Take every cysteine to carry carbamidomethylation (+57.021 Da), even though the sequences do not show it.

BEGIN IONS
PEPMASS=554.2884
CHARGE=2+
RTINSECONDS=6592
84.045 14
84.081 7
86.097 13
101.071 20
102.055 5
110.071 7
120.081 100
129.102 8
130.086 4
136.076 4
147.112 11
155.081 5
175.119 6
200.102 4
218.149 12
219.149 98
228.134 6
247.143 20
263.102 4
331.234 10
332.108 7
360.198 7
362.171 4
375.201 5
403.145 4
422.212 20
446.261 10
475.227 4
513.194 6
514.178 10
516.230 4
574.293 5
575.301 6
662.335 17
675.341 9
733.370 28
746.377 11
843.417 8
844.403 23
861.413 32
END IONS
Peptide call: FVQASEDLAK
Reliability: 99%
Elemental formula: C49H78N12O17
Calculated monoisotopic mass: 1106.5608 Da
Mass error: +1.3 ppm
Intensity explained: 79%
From protein: Nucleoside diphosphate kinase (nme2b.2, Q7SXL4)
Organism: Danio rerio
Precursor neutral mass: 1106.562 Da
Stretches of unproven order: F1-V2
Interpreted peaks: 120.081 is imm. F, 219.149 is a2, 733.370 is y7, 844.403 is y8-NH3, 101.071 is imm. Q, 422.212 is y8-H2O++, 247.143 is b2, 662.335 is y6, 84.045 is imm. E-H2O, 86.097 is imm. L/I, 218.149 is y2, 147.112 is y1, 446.261 is y4, 331.234 is y3, 129.102 is y1-H2O, 843.417 is y8-H2O, 84.081 is imm. K-NH3, 332.108 is SED internal, 228.134 is VQ internal, 575.301 is y5, 102.055 is imm. E, 375.201 is b3, 130.086 is y1-NH3, 403.145 is ASED internal, 200.102 is QA internal
Probable co-eluting peptide: VFDATVDNAR, charge 2, m/z 554.27; its peaks: 175.119 is y1, 360.198 is y3, 362.171 is b3, 475.227 is y4, 574.293 is y5, 675.341 is y6, 746.377 is y7

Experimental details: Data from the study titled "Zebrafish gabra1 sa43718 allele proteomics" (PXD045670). Derived from Danio rerio. Sample conditions: material: whole brain homogenate. The digest was prepared with trypsin. Run on Q Exactive.